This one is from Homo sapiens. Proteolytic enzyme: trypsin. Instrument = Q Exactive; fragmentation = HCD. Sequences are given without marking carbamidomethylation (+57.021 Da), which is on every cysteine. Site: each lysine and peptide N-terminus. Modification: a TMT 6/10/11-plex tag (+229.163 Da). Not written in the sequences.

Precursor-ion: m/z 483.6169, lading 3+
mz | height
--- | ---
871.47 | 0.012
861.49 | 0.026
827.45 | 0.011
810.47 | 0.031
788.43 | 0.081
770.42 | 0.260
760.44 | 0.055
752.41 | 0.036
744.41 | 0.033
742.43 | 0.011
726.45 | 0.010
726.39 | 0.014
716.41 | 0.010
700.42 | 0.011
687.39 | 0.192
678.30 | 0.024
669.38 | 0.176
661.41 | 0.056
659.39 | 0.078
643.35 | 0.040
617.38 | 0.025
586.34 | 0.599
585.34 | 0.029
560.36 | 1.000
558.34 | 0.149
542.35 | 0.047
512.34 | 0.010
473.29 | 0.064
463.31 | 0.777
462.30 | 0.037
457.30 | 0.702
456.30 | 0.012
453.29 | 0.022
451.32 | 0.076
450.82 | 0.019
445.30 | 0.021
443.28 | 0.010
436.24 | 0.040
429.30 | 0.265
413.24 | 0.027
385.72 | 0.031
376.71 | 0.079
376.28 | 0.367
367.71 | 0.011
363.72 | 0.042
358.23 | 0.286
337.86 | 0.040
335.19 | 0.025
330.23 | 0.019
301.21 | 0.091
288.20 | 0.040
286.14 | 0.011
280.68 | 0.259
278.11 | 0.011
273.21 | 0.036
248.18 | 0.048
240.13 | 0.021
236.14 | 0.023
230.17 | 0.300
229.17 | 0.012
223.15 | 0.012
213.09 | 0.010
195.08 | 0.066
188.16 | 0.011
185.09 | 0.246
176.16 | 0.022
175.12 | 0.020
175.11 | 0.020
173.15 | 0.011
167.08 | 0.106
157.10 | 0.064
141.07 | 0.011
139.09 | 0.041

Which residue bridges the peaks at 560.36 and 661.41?
The gap equals 101.05 and corresponds to threonine (T), which has a residue mass of 101.05.

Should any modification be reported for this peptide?
No, none.

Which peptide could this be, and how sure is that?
{"AGVETTTPSK": "99%"}

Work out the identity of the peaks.
ion	m/z
y1	376.28
y2	463.31
y3	560.36
y3^2	280.68
y4	661.41
b1	301.21
b2	358.23
b3	457.30
b4	586.34
b5	687.39
b6	788.43
y2-H2O	445.30
y2-H2O^2	223.15
y3-H2O	542.35
b5-H2O	669.38
b6-H2O	770.42
b7-H2O	871.47
a1	273.21
a2	330.23
a3	429.30
a4	558.34
a5	659.39
a6	760.44
internal GV	157.10
internal PS-H2O	167.08
internal PS	185.09
internal GVE	286.14
cleaved tag	230.17